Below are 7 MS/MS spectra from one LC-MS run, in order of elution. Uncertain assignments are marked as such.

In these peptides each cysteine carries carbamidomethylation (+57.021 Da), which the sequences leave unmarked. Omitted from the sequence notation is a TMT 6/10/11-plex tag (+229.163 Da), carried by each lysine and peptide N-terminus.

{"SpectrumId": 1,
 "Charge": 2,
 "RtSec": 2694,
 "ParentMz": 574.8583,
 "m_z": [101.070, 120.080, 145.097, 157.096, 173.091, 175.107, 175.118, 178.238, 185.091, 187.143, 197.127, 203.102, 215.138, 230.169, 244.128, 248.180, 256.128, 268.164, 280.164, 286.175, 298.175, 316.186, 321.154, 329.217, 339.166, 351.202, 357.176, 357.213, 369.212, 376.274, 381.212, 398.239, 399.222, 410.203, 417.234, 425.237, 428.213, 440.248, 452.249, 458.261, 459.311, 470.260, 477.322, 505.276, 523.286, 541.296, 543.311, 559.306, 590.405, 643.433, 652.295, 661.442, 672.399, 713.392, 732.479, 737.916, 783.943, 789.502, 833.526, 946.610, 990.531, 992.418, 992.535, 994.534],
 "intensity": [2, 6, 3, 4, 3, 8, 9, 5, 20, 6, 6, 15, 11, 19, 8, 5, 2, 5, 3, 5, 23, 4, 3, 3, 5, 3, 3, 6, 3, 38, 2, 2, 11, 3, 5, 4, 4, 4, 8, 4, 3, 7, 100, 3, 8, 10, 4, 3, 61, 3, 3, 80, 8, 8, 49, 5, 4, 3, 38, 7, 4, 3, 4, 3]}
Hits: unidentified

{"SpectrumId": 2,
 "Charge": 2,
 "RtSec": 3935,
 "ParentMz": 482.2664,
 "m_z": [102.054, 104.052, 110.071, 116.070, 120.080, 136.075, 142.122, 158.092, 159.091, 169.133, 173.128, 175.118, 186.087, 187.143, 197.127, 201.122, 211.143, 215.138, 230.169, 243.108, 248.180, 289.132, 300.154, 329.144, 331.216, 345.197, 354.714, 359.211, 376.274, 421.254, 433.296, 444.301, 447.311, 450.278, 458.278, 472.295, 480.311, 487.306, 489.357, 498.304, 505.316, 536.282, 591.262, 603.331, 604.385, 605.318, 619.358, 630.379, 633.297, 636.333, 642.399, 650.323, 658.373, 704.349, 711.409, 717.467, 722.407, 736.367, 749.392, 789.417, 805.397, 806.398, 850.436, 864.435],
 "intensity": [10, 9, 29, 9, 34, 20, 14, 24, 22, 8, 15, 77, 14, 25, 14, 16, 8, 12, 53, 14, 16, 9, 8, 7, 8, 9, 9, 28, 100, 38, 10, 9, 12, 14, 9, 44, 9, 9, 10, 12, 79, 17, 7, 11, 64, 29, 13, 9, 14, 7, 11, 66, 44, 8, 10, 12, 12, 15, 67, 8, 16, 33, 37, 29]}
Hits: unidentified

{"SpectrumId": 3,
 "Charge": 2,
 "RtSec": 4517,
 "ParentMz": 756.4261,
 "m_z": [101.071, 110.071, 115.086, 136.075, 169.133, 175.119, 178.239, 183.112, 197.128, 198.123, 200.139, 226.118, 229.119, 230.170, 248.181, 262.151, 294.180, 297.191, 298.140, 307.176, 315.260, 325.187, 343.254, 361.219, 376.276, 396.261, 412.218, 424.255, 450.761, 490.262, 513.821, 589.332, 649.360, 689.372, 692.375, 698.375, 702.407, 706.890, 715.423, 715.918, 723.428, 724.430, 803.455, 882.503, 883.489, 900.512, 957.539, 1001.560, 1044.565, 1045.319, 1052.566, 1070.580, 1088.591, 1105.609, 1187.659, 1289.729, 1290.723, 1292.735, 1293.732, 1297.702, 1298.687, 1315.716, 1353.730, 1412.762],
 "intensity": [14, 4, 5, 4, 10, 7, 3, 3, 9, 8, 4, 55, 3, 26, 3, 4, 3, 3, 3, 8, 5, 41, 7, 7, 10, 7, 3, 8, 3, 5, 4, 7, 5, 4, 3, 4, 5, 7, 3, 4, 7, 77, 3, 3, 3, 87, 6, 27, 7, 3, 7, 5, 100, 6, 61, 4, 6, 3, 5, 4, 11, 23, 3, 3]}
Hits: not identified

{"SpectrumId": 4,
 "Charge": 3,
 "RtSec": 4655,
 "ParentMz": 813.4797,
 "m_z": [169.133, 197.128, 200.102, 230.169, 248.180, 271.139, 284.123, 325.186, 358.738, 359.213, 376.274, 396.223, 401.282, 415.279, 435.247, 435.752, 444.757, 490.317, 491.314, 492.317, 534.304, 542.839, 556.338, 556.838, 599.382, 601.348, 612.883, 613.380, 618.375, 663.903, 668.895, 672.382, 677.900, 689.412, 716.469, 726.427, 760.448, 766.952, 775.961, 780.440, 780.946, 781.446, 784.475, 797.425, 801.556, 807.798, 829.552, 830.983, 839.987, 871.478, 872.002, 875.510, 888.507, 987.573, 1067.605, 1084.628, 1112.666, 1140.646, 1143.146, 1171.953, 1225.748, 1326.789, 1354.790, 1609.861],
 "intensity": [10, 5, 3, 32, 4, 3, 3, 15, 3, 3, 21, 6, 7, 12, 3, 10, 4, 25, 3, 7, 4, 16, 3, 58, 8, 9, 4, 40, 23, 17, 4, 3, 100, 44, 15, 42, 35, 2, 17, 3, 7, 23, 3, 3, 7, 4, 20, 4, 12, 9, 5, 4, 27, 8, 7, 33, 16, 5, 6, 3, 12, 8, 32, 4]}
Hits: not identified

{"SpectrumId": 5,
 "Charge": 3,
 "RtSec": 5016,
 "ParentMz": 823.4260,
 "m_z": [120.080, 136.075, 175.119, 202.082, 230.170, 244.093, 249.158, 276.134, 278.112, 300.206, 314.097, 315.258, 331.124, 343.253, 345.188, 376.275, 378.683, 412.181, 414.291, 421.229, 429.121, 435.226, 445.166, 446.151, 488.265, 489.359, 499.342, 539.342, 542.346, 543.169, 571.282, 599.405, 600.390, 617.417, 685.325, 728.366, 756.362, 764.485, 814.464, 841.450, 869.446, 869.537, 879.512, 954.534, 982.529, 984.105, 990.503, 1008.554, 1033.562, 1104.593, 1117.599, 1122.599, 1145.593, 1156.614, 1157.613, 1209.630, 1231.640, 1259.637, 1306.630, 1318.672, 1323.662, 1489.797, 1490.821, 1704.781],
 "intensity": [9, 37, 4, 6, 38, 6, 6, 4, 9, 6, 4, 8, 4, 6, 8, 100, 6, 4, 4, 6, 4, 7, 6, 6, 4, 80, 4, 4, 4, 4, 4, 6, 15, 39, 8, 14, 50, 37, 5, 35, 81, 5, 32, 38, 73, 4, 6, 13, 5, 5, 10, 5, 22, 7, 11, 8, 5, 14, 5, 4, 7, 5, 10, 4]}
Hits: not identified

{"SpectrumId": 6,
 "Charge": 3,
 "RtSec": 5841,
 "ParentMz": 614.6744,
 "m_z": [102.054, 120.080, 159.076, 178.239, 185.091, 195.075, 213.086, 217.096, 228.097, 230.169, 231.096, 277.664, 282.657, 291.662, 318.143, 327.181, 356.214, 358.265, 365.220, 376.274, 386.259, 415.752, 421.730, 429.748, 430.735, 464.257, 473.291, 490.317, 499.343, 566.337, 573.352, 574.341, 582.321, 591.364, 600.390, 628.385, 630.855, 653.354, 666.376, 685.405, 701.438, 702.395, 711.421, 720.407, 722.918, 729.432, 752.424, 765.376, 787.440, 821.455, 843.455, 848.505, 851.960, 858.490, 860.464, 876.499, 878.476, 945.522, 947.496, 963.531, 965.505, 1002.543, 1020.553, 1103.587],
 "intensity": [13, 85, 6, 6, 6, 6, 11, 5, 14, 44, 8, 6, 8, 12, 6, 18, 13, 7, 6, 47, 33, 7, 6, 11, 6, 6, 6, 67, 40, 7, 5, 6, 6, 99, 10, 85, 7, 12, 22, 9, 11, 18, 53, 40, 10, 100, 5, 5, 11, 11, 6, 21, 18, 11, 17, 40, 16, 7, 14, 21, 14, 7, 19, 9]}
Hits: no peptide assigned

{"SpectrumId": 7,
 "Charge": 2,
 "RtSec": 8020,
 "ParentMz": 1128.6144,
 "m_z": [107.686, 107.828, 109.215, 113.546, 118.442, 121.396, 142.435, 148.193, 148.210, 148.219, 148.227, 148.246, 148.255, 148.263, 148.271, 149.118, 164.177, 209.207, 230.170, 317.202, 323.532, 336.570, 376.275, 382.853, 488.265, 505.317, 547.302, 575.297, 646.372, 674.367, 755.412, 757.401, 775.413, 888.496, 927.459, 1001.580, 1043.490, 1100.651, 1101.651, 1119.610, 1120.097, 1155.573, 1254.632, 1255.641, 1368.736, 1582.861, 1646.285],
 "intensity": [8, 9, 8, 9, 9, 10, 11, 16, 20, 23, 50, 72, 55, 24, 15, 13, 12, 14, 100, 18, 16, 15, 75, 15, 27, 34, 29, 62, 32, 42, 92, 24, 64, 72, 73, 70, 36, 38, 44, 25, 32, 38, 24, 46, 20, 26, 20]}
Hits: none found

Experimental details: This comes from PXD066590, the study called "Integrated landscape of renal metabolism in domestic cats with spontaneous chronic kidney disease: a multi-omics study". The sample was sourced from Felis catus. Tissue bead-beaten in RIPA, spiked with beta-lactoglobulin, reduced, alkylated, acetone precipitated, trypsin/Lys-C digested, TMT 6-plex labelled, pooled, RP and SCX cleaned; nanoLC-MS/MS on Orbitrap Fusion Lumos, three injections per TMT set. Sample details: material: kidney cortex. Protease for the digest: trypsin. What were the spectra measured on? Orbitrap Fusion Lumos.